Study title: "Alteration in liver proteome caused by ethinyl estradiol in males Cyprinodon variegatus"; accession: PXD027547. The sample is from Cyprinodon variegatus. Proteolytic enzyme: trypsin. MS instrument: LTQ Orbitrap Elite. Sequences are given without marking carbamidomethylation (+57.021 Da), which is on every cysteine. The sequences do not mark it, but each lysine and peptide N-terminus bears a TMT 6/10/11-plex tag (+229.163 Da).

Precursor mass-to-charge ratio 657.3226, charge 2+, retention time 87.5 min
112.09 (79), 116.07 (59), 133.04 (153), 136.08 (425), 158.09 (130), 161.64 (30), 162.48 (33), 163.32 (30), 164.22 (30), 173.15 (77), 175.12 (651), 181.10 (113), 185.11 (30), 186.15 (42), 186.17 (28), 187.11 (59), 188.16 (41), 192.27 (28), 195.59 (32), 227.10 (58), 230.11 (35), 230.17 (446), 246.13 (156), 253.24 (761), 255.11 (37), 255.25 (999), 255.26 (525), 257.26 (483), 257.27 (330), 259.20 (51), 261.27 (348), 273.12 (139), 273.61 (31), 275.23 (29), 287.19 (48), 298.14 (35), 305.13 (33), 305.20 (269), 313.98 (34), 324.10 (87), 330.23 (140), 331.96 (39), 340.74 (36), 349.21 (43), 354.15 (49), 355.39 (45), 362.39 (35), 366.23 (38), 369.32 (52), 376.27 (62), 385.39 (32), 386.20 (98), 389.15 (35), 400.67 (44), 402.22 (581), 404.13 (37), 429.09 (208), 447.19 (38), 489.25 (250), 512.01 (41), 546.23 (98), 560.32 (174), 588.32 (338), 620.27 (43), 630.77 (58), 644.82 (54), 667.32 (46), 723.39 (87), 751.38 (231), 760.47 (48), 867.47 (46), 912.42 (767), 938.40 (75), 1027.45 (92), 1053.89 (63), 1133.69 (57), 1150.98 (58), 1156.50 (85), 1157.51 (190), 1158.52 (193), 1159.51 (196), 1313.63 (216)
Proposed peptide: GN(+0.98)SVYCLDR, very high, 99%
Formula: C52[13C]4H89N14[15N]O19S
Theoretical neutral mass: 1312.6284 Da
Error: +1.7 ppm
Share of listed intensity explained: 42%
Neutral mass: 1312.631 Da
Residues whose order the peaks leave open: C6-D8
Marked peaks: {"912.42": "y7", "175.12": "y1", "402.22": "b2", "230.17": "cleaved tag", "136.08": "imm Y", "588.32": "b4", "489.25": "b3", "751.38": "b5", "1313.63": "parent", "560.32": "a4", "133.04": "imm C(cam)", "273.12": "y2-NH3", "158.09": "y1-NH3", "386.20": "y3-NH3", "546.23": "y4-NH3", "1027.45": "y8", "723.39": "a5", "112.09": "imm R-NH3", "259.20": "a1", "287.19": "b1", "389.15": "int(CLD)"}